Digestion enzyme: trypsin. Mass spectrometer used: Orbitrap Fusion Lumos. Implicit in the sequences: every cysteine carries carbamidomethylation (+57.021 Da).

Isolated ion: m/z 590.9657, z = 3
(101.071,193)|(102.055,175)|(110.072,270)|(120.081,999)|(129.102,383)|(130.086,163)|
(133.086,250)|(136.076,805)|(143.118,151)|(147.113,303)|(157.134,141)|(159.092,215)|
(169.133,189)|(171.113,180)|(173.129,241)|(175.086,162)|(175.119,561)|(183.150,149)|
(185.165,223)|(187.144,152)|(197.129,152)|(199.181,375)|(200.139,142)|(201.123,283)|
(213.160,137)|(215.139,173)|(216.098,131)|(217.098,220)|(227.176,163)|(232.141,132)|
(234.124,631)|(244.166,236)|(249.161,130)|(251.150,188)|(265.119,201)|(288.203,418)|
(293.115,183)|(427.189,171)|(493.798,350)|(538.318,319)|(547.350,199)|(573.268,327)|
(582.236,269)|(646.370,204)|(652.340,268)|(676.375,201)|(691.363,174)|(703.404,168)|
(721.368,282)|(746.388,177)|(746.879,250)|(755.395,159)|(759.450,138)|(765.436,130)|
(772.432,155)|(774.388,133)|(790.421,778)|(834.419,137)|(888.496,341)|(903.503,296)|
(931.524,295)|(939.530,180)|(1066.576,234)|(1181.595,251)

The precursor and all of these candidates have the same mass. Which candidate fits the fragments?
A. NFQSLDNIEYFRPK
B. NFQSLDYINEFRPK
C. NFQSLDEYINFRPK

Candidate B. b and y ions that find a matching peak: 6 for A, 9 for B and 6 for C.

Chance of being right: 99%
Annotated peaks: imm(Q) (101.071), imm(E) (102.055), imm(F) (120.081), y1-H2O+ (129.102), y1-NH3+ (130.086), imm(Y) (136.076), y1+ (147.113), a2+ (234.124), y2+ (244.166), b5-NH3+ (573.268), y5+ (676.375), y11++ (691.363), y12-H2O++ (746.388), y12-NH3++ (746.879), y12++ (755.395), y6+ (790.421), y7+ (903.503), y8+ (1066.576), y9+ (1181.595)